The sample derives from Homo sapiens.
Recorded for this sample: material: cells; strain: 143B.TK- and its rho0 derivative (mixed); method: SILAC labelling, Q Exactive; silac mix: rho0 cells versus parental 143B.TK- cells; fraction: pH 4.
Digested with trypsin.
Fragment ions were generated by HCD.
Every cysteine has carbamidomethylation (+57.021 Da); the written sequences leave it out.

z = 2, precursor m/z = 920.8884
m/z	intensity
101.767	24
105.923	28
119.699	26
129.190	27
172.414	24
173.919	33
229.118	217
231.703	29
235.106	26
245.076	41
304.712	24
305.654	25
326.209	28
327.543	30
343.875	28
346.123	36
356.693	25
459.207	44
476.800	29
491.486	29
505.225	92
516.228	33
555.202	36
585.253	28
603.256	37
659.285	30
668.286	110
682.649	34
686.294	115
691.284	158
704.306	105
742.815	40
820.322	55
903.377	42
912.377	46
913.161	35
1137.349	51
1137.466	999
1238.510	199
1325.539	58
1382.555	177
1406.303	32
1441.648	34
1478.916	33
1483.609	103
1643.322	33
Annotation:
* 229.12 = b2
* 245.08 = int(DE)
* 346.12 = int(DET)
* 459.21 = b4
* 505.23 = y5
* 516.23 = b5
* 585.25 = b6-18
* 603.26 = b6
* 686.29 = b7-18
* 691.28 = y7
* 704.31 = b7
* 820.32 = y8
* 912.38 = parent-17^2
* 1137.47 = y11
* 1238.51 = y12
* 1325.54 = y13
* 1382.56 = y14
* 1483.61 = y15
Proposed sequence: IDETGSTPGYEGEGEGDK, near certain
Mods: none; Precursor mass error: -1.3 ppm; Intensity explained: 73%; From protein: Neuropilin-1 (NRP1, O14786); Location: 824-841; Taxon: Homo sapiens; Measured neutral mass: 1839.762 Da; Residues whose order the peaks leave open: I1-D2, P8-Y10, G12-E13, G14-K18